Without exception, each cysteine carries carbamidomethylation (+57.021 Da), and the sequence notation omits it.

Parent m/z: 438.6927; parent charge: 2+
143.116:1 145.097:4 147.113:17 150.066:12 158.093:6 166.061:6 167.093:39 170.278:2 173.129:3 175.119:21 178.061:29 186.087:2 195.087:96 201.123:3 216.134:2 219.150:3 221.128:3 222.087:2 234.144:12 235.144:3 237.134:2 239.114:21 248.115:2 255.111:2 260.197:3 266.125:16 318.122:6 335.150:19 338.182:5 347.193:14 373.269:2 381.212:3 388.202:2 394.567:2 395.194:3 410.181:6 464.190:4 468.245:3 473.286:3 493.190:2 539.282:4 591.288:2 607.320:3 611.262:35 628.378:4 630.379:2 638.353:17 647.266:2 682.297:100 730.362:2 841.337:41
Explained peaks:
- y1-17, 158.093
- a2, 167.093
- y1, 175.119
- b2, 195.087
- b3-18, 248.115
- b3, 266.125
- y2-17, 318.122
- y2, 335.150
- y6^2, 410.181
- y3, 464.190
- y4, 611.262
- y5, 682.297
Likeliest peptide: GHAFECR
Confidence: 0.99
Alternative assignments: -
Formula: C36H53N13O11S; Calculated monoisotopic mass: 875.3708 Da; Error: +0.0 ppm; Cleavages seen: 6 of 6; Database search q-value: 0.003; Protein's organism: Caenorhabditis elegans; Neutral mass: 875.371 Da; Peptide ends: one end was not made by the enzyme

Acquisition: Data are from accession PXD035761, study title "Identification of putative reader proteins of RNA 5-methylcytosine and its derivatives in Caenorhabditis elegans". The sample was sourced from Caenorhabditis elegans. Experimental condition: material: whole worm lysate, RNA bait pulldown; time: gravid adult; medium: NGM plates with E. coli HB101. Protein digestion was performed with trypsin. Instrument used: Q Exactive. Multiply charged fragments may be listed at their singly charged m/z, since the data were charge-deconvoluted.